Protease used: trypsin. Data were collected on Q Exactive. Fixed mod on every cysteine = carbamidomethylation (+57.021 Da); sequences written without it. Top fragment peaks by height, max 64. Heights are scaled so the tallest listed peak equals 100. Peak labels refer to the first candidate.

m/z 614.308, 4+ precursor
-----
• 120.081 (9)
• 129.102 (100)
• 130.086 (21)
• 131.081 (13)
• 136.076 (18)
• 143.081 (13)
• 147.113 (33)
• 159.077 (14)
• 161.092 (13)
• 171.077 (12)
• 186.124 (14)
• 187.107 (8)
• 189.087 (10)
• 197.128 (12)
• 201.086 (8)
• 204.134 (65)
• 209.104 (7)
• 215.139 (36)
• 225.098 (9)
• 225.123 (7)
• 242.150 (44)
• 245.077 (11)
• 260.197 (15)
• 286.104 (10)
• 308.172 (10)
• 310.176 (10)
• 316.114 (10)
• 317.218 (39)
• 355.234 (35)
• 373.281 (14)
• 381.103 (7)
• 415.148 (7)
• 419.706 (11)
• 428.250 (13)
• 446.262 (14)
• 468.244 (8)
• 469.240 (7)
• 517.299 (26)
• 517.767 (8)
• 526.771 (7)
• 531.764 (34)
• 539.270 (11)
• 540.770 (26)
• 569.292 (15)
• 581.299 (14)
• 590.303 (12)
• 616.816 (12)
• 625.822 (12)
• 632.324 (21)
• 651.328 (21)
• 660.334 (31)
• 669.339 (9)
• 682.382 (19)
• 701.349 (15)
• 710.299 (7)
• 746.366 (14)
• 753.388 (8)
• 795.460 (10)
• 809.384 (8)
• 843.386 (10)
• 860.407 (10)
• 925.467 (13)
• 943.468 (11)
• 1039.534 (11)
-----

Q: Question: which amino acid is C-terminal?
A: Lysine, i.e. K.

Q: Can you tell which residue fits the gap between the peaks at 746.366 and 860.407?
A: Taking the difference yields 114.041, in agreement with asparagine (N), residue mass 114.043.

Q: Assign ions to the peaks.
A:
| m/z | ion |
|---|---|
| 147.113 | y1 +K |
| 204.134 | y2 +G |
| 317.218 | y3 +I |
| 446.262 | y4 +E |
| 517.299 | y5 +A |
| 632.324 | y6 +D |
| 746.366 | y7 +N |
| 860.407 | y8 +N |
| 428.250 | b4 |
| 943.468 | b9 |
| 540.770 | b10++ +H |
| 590.303 | b11++ +V |
| 625.822 | b12++ +A |
| 669.339 | b13++ +S |
| 129.102 | y1-H2O |
| 130.086 | y1-NH3 |
| 186.124 | y2-H2O |
| 187.107 | y2-NH3 |
| 843.386 | y8-NH3 |
| 225.123 | b2-H2O |
| 925.467 | b9-H2O |
| 531.764 | b10-H2O++ |
| 581.299 | b11-H2O++ |
| 616.816 | b12-H2O++ |
| 660.334 | b13-H2O++ |
| 753.388 | b15-H2O++ |
| 215.139 | a2 |
| 131.081 | AS-CO internal |
| 159.077 | AS internal |
| 201.086 | AE internal |
| 209.104 | AH internal |
| 308.172 | VAH internal |
| 316.114 | DAE internal |

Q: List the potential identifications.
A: EIKGSEEVAHVASVSANNDAEIGK 0.99